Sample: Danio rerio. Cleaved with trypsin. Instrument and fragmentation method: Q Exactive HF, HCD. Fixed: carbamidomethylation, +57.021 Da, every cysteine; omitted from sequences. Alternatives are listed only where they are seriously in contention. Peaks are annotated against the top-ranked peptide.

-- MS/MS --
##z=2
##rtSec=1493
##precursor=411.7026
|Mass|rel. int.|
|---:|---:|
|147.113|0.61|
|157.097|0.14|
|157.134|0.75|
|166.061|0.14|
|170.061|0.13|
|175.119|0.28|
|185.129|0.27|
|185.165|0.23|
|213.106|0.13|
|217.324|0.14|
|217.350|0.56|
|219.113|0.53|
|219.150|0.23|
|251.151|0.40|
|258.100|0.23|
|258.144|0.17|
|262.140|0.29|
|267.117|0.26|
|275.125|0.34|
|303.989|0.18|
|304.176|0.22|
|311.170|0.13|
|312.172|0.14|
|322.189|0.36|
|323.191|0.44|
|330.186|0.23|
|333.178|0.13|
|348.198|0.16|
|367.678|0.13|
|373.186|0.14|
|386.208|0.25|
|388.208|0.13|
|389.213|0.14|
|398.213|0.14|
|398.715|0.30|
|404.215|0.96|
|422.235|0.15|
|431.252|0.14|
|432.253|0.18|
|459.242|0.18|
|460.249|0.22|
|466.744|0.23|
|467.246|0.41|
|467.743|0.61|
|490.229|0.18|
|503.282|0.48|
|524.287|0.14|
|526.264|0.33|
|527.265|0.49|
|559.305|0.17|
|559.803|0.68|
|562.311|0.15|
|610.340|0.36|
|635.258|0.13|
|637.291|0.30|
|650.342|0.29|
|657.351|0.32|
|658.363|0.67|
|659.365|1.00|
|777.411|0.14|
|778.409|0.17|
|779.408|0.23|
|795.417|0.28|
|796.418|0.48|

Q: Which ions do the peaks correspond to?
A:
m/z 147.113: y1
m/z 262.140: y2
m/z 333.178: y3
m/z 386.208: y4-H2O
m/z 404.215: y4
m/z 490.229: b5
m/z 503.282: y5

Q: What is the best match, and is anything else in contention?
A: GDFVAADK
Confidence in the match: almost certain

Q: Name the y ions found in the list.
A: y1, y2, y3, y4 and y5.

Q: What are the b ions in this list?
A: b5.

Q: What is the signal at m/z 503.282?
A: The peak at m/z 503.282 belongs to y5, i.e. the last 5 residues (VAADK), charge 1+.